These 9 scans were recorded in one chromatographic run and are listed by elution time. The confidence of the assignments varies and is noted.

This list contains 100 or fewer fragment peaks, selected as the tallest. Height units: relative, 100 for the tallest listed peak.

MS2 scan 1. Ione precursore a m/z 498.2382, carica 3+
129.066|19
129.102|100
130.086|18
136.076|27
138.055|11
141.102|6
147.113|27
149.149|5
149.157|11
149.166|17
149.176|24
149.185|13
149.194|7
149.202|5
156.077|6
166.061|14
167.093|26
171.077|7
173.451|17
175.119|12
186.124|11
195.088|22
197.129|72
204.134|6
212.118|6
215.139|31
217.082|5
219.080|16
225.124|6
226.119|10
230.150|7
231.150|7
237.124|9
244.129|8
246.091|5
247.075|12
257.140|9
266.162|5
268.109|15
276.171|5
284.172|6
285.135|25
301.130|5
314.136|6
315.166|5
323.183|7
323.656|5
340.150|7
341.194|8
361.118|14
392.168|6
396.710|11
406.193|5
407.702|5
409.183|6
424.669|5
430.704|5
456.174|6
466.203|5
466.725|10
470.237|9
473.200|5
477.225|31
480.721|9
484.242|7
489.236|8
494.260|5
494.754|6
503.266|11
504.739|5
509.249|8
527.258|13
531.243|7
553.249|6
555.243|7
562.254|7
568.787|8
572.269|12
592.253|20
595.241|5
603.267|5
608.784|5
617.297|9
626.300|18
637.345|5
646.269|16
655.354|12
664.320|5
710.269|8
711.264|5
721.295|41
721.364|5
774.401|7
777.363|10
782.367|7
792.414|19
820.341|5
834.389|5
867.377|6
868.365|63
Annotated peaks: {"y1": 147.11, "y2": 204.13, "y9^2": 509.25, "b2": 244.13, "b4": 473.20, "b5": 572.27, "y1-18": 129.10, "y1-17": 130.09, "y2-18": 186.12, "y3-17": 315.17, "b2-18": 226.12, "b3-18^2": 171.08, "b4-17": 456.17, "b5-17": 555.24}
Rank 1: KDDNVVDEENQGK picked at isotope +3, toss-up

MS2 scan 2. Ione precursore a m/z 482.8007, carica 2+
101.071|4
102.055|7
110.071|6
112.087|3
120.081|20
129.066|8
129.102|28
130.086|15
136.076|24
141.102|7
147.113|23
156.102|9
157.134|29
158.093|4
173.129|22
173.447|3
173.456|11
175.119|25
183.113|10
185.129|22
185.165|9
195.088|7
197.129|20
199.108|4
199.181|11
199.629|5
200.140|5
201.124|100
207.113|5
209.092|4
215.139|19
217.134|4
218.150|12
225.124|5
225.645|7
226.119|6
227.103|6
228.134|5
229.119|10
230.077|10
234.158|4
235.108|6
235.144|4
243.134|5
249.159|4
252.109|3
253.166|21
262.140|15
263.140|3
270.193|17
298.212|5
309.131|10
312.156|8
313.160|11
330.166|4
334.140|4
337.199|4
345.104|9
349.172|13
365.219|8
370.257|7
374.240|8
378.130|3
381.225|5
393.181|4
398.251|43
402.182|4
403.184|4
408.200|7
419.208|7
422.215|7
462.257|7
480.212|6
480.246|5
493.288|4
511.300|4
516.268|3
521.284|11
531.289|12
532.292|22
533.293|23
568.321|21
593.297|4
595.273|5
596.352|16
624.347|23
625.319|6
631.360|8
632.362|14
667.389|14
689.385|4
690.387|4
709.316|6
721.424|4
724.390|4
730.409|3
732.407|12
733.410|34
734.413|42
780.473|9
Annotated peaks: {"y1": 147.11, "y3": 374.24, "y4": 511.30, "y5": 568.32, "y6": 667.39, "y7": 780.47, "b2": 185.13, "b3": 298.21, "y1-18": 129.10, "y1-17": 130.09, "y4-18": 493.29, "a2": 157.13, "immonium H": 110.07}
Rank 1: ALLVGHNIK, very likely

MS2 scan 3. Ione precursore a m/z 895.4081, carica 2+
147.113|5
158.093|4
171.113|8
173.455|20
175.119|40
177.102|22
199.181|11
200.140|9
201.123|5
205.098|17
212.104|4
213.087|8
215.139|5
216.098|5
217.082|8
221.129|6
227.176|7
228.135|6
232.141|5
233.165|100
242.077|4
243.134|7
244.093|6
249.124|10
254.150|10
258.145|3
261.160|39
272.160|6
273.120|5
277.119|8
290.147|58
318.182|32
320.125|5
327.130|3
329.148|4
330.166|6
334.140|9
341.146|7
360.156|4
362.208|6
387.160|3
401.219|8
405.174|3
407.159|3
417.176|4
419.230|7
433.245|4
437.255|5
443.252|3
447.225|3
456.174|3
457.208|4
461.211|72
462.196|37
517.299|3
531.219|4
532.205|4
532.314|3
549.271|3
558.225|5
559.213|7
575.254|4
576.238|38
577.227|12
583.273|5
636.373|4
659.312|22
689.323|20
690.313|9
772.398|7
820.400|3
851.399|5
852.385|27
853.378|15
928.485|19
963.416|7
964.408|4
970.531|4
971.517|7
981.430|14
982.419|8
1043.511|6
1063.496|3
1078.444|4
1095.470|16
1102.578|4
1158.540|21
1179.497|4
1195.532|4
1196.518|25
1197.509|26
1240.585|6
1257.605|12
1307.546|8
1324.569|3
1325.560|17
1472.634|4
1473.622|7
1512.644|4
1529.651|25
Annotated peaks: {"y1": 175.12, "y2": 290.15, "y3": 405.17, "y4": 462.20, "y5": 576.24, "y6": 689.32, "y7": 852.39, "y8": 981.43, "y9": 1095.47, "y10": 1196.52, "y11": 1325.56, "y12": 1472.63, "y13": 1529.65, "b2": 261.16, "b3": 318.18, "y1-17": 158.09, "y2-17": 273.12, "y3-18": 387.16, "y5-18": 558.23, "y5-17": 559.21, "y8-18": 963.42, "y8-17": 964.41, "y9-17": 1078.44, "y10-17": 1179.50, "y11-18": 1307.55, "a2": 233.17, "int(IG)": 171.11, "int(GF-28)": 177.10, "int(LN-28)": 200.14, "int(GF)": 205.10, "int(TN)": 216.10, "int(LN)": 228.14, "int(NE)": 244.09, "int(FE-28)": 249.12, "int(FE)": 277.12, "int(GFE)": 334.14, "int(NEY)": 407.16, "int(IGFE)": 447.23}
Rank 1: FIGFETNEYLNGN[+0.9840]DR, very likely; else FIGFETNEYLN[+0.9840]GNDR, long shot
The peaks do not settle the modification site.

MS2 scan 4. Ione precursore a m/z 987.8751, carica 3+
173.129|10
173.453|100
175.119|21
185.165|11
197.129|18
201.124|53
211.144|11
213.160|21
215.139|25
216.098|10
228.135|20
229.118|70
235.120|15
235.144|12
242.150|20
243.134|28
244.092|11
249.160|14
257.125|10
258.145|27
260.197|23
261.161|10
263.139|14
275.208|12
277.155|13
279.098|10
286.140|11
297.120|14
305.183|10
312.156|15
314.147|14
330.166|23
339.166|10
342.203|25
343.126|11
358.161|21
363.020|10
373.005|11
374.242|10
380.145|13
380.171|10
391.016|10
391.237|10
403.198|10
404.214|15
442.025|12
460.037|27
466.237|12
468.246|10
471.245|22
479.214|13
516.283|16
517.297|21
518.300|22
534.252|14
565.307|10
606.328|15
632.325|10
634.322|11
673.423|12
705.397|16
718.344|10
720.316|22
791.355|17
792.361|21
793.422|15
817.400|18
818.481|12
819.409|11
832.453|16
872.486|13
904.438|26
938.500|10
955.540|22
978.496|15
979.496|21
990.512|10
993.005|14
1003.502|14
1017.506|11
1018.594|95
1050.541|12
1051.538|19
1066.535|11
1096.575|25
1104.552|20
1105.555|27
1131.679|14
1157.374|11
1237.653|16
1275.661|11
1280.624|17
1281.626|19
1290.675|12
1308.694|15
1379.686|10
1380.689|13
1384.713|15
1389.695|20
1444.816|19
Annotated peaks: {"y2": 275.21, "y6": 673.42, "y9": 1018.59, "y10": 1131.68, "y13": 1444.82, "b2": 229.12, "b3": 342.20, "b11": 1275.66, "a2": 201.12}
Rank 1: VELNQQTSLVYLQGQQIPFTGIVEKK picked at isotope +1, very likely

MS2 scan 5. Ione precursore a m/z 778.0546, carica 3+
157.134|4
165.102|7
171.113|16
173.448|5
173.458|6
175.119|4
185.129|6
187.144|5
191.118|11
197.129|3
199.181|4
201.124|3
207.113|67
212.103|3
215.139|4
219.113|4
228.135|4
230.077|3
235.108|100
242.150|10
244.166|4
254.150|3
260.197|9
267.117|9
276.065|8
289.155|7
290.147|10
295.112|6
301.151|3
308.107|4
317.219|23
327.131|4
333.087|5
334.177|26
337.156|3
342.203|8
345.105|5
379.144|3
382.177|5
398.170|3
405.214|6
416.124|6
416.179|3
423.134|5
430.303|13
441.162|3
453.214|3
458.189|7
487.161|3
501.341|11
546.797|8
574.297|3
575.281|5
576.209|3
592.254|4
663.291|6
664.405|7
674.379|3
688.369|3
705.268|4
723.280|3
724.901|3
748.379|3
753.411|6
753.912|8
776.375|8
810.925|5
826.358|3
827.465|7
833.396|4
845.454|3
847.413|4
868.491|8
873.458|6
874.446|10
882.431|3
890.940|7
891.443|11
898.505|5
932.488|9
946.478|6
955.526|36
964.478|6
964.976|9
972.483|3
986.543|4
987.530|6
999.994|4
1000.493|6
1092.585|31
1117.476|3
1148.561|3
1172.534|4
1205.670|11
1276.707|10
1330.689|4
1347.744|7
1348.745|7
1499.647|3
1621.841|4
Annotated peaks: {"y2": 260.20, "y3": 317.22, "y4": 430.30, "y5": 501.34, "y6": 664.41, "y7": 827.47, "y8": 898.51, "y9": 955.53, "y10": 1092.59, "y10^2": 546.80, "y11": 1205.67, "y12": 1276.71, "y13": 1347.74, "y13^2": 674.38, "y14^2": 724.90, "y15^2": 753.41, "y16^2": 810.93, "y17^2": 890.94, "y18^2": 964.48, "y19^2": 999.99, "b2": 235.11, "b3": 334.18, "b4": 405.21, "y17-17^2": 882.43, "a2": 207.11, "int(AL-28)": 157.13, "int(AV)": 171.11, "int(AL)": 185.13, "int(AF-28)": 191.12, "int(AF)": 219.11, "int(AVA)": 242.15, "int(C[+57.0215]N[+0.9840])": 276.07, "int(GTAA)": 301.15, "int(FC[+57.0215])": 308.11, "int(C[+57.0215]N[+0.9840]G)": 333.09, "int(AFC[+57.0215])": 379.14, "int(AYY)": 398.17, "int(FC[+57.0215]N[+0.9840])": 423.13, "y15^2 M+1": 753.91, "y17^2 M+1": 891.44, "y18^2 M+1": 964.98, "y19^2 M+1": 1000.49, "y13 M+1": 1348.75}
Rank 1: YAVAFC[+57.0215]N[+0.9840]GTAALHGAYYALGLK, very likely

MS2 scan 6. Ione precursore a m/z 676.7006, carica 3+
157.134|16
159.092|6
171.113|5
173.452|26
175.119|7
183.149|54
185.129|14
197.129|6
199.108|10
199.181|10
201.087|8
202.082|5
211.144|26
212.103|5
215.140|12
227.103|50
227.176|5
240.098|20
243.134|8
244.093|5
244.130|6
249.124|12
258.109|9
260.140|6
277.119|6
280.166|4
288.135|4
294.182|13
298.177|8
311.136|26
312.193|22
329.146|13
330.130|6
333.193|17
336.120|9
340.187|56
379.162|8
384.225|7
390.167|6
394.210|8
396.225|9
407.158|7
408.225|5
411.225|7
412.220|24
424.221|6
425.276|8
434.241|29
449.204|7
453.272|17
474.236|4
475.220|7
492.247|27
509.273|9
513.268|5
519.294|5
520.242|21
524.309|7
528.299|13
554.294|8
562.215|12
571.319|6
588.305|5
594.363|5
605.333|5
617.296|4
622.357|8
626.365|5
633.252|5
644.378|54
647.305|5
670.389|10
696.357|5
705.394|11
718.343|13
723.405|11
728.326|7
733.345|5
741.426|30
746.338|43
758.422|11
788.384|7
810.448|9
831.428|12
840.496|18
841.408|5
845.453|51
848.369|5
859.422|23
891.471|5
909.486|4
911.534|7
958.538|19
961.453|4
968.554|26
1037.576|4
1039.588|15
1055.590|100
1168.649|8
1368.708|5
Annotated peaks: {"y2": 333.19, "y3": 434.24, "y5": 644.38, "y6": 758.42, "y7": 845.45, "y8": 958.54, "y9": 1055.59, "y9^2": 528.30, "b2": 185.13, "b5": 520.24, "b6": 617.30, "b7": 746.34, "b8": 859.42, "y5-18": 626.37, "y9-18": 1037.58, "y9-18^2": 519.29, "b7-18": 728.33, "b8-18": 841.41, "a2": 157.13, "a5": 492.25, "a7": 718.34, "a8": 831.43, "int(AN[+0.9840]G)": 244.09, "int(PLS-18)": 280.17, "int(PIT-18)": 294.18, "int(PLS)": 298.18, "int(PIT)": 312.19, "int(N[+0.9840]GY)": 336.12, "int(PEI)": 340.19, "int(YPE)": 390.17, "int(AN[+0.9840]GY)": 407.16, "int(PLSN)": 412.22, "int(PEII)": 453.27, "int(PLSNP)": 509.27, "int(PLSNPI)": 622.36, "immonium W": 159.09}
Rank 1: LAN[+0.9840]GYPEIIPLSNPITWK picked at isotope +1, very likely

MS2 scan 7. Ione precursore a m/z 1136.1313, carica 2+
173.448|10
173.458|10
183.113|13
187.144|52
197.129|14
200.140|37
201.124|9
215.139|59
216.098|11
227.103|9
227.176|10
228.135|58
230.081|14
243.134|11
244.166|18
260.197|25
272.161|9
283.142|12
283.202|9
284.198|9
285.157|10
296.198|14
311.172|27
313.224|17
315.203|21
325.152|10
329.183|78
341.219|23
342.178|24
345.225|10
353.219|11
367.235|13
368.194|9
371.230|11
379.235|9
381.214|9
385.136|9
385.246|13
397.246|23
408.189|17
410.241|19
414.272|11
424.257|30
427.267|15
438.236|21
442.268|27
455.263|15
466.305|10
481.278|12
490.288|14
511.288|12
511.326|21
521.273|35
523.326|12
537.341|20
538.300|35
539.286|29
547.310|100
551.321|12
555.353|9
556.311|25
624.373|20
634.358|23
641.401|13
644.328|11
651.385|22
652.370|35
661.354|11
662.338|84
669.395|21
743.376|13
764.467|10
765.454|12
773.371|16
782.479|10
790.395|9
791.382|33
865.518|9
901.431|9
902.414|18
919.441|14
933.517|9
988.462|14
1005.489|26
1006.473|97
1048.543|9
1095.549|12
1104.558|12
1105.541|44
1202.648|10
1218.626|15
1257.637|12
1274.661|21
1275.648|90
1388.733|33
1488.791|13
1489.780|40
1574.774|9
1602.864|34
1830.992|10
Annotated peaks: {"y2": 260.20, "y4": 490.29, "y5": 547.31, "y6": 662.34, "y7": 791.38, "y8": 919.44, "y9": 1006.47, "y10": 1105.54, "y11": 1218.63, "y12": 1275.65, "y13": 1388.73, "y14": 1489.78, "y15": 1602.86, "b2": 215.14, "b3": 329.18, "b4": 442.27, "b6": 556.31, "b7": 669.40, "b8": 782.48, "y3-18": 371.23, "y6-18": 644.33, "y7-18": 773.37, "y8-18": 901.43, "y8-17": 902.41, "y9-18": 988.46, "y12-18": 1257.64, "b2-18": 197.13, "b3-18": 311.17, "b4-18": 424.26, "b5-18": 481.28, "b6-18": 538.30, "b6-17": 539.29, "b7-18": 651.39, "b7-17": 652.37, "b8-18": 764.47, "b8-17": 765.45, "b9-18": 865.52, "a2": 187.14, "a4": 414.27, "a7": 641.40, "int(LN-28)": 200.14, "int(SQ)": 216.10, "int(IL)": 227.18, "int(LN)": 228.14, "int(EL)": 243.13, "int(TLG)": 272.16, "int(GIL)": 284.20, "int(NLG)": 285.16, "int(LNL)": 341.22, "int(NLGG)": 342.18, "int(GILT)": 385.25}
Rank 1: TLNLGGILTLGLVSQEN[+0.9840]GTELK, near certain

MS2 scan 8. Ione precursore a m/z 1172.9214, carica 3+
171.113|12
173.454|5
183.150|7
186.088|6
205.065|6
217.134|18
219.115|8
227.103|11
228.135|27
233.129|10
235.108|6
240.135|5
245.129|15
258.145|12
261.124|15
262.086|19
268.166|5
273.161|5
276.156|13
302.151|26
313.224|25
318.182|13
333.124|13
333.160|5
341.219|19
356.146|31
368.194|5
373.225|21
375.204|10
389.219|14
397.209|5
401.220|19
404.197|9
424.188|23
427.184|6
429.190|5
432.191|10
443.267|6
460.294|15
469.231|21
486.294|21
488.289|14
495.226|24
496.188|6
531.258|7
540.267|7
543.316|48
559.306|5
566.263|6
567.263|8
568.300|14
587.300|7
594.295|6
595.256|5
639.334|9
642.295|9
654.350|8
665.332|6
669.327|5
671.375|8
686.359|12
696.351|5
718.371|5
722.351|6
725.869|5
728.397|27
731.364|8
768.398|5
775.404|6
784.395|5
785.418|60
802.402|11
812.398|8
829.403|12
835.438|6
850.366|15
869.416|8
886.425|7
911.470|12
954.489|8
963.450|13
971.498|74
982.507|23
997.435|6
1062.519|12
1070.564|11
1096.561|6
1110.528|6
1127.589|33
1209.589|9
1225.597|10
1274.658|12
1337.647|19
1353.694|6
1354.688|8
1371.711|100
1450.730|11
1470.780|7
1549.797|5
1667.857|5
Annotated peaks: {"y2": 276.16, "y4": 486.29, "y5": 543.32, "y6": 671.38, "y7": 728.40, "y8": 785.42, "y9": 971.50, "y10": 1070.56, "y11": 1127.59, "y12": 1274.66, "y13": 1371.71, "y13^2": 686.36, "y14": 1470.78, "b2": 171.11, "b3": 228.14, "b4": 341.22, "b5": 488.29, "b8": 911.47, "b9": 982.51, "b12": 1337.65, "b13": 1450.73, "b14": 1549.80, "y2-18": 258.15, "y6-17": 654.35, "y8-17": 768.40, "y13-18": 1353.69, "y13-17": 1354.69, "y16-17^2": 829.40, "y17-64": 1667.86, "y23-18^2": 1209.59, "a4": 313.22, "a5": 460.29, "int(GQ)": 186.09, "int(GM[+15.9949])": 205.07, "int(FP-28)": 217.13, "int(PE)": 227.10, "int(PY-28)": 233.13, "int(YA)": 235.11, "int(FP)": 245.13, "int(PY)": 261.12, "int(GGM[+15.9949])": 262.09, "int(GPI)": 268.17, "int(PFG)": 302.15, "int(GIF)": 318.18, "int(AGGM[+15.9949])": 333.12, "int(PEE)": 356.15, "int(GPIE)": 397.21, "int(VPFG)": 401.22, "int(PYY)": 424.19, "int(APEE)": 427.18, "int(WGGQ)": 429.19, "int(PEEI)": 469.23, "int(PYYA)": 495.23, "int(PEEIV)": 568.30, "int(PFGVW)": 587.30, "int(PEEIVY)": 731.36}
Rank 1: AVGIFPYYAPEEIVYAGGM[+15.9949]VPFGVWGGQGPIEK picked at isotope +2, near certain

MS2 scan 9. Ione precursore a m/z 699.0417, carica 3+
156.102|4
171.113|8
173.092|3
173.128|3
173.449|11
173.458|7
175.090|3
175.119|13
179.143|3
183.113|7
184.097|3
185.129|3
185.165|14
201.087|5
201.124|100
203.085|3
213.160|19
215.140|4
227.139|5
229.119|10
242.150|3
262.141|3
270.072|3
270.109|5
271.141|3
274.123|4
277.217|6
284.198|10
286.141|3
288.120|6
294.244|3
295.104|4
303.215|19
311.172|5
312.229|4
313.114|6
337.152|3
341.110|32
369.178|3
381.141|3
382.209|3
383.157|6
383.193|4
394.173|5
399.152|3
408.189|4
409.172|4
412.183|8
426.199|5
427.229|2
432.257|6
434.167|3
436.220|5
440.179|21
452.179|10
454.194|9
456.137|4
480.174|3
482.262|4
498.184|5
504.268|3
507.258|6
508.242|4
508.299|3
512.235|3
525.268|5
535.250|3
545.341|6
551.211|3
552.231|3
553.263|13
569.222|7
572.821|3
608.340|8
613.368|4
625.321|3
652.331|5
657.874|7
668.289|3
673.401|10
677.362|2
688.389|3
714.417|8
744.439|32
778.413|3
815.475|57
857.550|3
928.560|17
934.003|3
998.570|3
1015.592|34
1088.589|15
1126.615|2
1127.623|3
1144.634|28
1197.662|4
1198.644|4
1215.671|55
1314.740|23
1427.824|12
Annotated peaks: {"y1": 175.12, "y2": 303.22, "y3": 432.26, "y4": 545.34, "y5": 673.40, "y6": 744.44, "y7": 815.48, "y8": 928.56, "y9": 1015.59, "y9^2": 508.30, "y10": 1144.63, "y10^2": 572.82, "y11": 1215.67, "y11^2": 608.34, "y12": 1314.74, "y12^2": 657.87, "y13": 1427.82, "y13^2": 714.42, "y18^2": 934.00, "b2": 229.12, "b4": 383.16, "b5": 498.18, "b6": 569.22, "b7": 668.29, "y9-17": 998.57, "y10-18": 1126.62, "y11-18": 1197.66, "y11-17": 1198.64, "b5-18": 480.17, "b6-18": 551.21, "a2": 201.12, "int(AV)": 171.11, "int(AE-28)": 173.09, "int(IA)": 185.13, "int(VL-28)": 185.17, "int(AE)": 201.09, "int(VL)": 213.16, "int(QI)": 242.15, "int(N[-17.0265]GD)": 270.07, "int(AES-18)": 270.11, "int(AAQ)": 271.14, "int(AVL)": 284.20, "int(DAV)": 286.14, "int(AES)": 288.12, "int(VLV)": 312.23, "int(N[-17.0265]GDA)": 341.11, "y10-18 M+1": 1127.62}
Rank 1: DLN[-17.0265]GDAVLVAESIAAQIEKR, likely

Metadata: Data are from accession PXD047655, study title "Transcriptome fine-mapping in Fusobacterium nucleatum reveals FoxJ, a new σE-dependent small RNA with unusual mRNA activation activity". Organism(s): Fusobacterium nucleatum subsp. nucleatum ATCC 23726. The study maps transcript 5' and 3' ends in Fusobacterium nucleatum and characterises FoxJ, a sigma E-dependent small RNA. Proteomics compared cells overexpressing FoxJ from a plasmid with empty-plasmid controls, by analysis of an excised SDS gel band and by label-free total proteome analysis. The sample: strain: ATCC 23726; material: cells; genome: NZ_CP028109.1. For digestion, trypsin was used. Spectra from Orbitrap Fusion, fragmentation method HCD.